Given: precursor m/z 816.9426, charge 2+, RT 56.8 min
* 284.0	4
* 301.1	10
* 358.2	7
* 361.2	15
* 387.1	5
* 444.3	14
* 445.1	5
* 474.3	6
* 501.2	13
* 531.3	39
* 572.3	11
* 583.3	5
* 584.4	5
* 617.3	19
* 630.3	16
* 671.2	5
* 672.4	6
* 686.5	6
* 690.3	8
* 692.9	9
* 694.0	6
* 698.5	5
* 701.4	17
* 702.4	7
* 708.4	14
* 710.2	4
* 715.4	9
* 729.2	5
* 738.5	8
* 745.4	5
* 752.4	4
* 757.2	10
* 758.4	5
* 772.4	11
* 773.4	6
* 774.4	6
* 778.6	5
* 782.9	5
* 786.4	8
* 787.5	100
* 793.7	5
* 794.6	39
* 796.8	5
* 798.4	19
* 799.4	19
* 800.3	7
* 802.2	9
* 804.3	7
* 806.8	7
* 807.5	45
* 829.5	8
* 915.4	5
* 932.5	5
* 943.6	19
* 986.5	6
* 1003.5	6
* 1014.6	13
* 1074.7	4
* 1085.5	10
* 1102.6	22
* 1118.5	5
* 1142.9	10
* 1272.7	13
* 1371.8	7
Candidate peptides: {"TFLEQANQAVGIVSR": 0.99}
Modified residues: none; Elemental formula: C71H117N21O23; Calculated mass: 1631.8631 Da; Error: +4.6 ppm; Bonds covered: 10 of 14; Protein match: PAS domain S-box protein (BAE27_08990, A0A1E7YS55); Taxon: Acidithiobacillus caldus; Measured neutral mass: 1631.871 Da; Residues the ladder does not order: T1-F2, L3-Q5, S14-R15
Peak labels:
y3: 361.2
y4: 474.3
y5: 531.3
y6: 630.3
y7: 701.4
y8: 829.5
y9: 943.6
y10: 1014.6
y13^2+: 692.9
b6: 690.3
b7: 804.3
b8: 932.5
b9: 1003.5
b10: 1102.6
b12: 1272.7
b13: 1371.8
b6-H2O: 672.4
b7-H2O: 786.4
b8-NH3: 915.4
b9-NH3: 986.5
b10-NH3: 1085.5
a10: 1074.7
precursor-H2O^2+: 807.5
y7 iso1: 702.4

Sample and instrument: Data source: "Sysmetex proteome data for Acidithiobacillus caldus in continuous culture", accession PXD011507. Sample from Acidithiobacillus caldus. Conditions of this sample: strain: DSM 8584; genome: GCF_000175575.2; setting: axenic continuous culture, 38 °C; medium: Mackintosh basal salt medium with 5 mM potassium tetrathionate, pH 2.0. The protein sample was treated with trypsin for digestion. How were the spectra acquired? On LTQ Orbitrap Elite, using CID. Fragment m/z values are accurate only to about 0.5.